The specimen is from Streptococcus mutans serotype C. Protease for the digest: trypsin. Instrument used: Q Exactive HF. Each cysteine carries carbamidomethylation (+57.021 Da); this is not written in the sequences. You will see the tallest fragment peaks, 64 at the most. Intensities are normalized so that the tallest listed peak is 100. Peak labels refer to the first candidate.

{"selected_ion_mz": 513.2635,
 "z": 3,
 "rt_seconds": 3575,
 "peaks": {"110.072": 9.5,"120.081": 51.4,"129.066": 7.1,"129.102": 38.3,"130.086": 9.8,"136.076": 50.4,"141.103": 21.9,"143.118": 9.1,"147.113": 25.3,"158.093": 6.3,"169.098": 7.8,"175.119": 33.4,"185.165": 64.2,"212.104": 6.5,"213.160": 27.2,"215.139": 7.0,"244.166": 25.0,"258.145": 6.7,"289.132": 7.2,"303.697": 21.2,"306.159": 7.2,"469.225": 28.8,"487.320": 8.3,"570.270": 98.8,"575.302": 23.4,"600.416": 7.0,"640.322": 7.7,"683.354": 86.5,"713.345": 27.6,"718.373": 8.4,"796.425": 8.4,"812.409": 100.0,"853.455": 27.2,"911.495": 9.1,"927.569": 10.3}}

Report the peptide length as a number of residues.
14 residues long.

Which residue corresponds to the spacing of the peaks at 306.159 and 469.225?
The two peaks differ by 163.066; this matches tyrosine (Y), residue mass 163.063.

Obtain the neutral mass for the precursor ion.
Taking the proton mass 1.00728 off the m/z and then multiplying by 3 gives 1536.769 Da.

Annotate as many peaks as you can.
175.12: y1 +R; 306.16: y2 +M; 469.23: y3 +Y; 570.27: y4 +T; 683.35: y5 +I; 853.46: y7 +GL; 258.15: b3 +LGS; 158.09: y1-NH3; 289.13: y2-NH3; 143.12: a2; 215.14: int. IT; 136.08: Imm-Y

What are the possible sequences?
{"LGSNGQQGLITYMR": "99%"}

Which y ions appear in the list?
y1, y2, y3, y4, y5 and y7.

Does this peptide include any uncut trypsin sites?
It has none.

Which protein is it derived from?
DNA topoisomerase 1 (topA, A0AAX1K4Q7), residues 305 to 318.